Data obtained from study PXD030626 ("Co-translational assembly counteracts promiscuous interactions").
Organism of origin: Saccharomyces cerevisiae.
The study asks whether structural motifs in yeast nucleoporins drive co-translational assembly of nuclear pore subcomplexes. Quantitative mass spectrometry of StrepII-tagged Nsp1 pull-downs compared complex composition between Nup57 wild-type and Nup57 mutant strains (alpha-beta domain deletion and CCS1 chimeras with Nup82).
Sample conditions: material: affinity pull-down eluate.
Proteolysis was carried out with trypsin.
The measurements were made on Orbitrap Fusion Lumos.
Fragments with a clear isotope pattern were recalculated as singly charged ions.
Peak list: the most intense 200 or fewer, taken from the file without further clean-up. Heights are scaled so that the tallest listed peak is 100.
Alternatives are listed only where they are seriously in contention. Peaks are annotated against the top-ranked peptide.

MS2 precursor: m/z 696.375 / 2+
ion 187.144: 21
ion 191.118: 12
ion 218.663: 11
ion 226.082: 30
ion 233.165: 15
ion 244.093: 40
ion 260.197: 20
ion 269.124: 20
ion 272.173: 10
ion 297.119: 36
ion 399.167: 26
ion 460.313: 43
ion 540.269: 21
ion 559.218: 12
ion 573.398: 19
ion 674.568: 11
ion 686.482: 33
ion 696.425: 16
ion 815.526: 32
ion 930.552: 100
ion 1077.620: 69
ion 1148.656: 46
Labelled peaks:
260.197 y2+
460.313 y4+
573.398 y5+
686.482 y6+
815.526 y7+
930.552 y8+
1077.620 y9+
1148.656 y10+
244.093 b2+
226.082 b2-H2O+
297.119 b3-H2O+
559.218 b5-H2O+
Candidate: ENAFDEIISILK [99%]
PTMs: none
Calculated mass: 1390.7344 Da
Protein: Regulatory protein SWI4 (SWI4, P25302)
Stretches of unproven order: E1-N2, S9-I10, L11-K12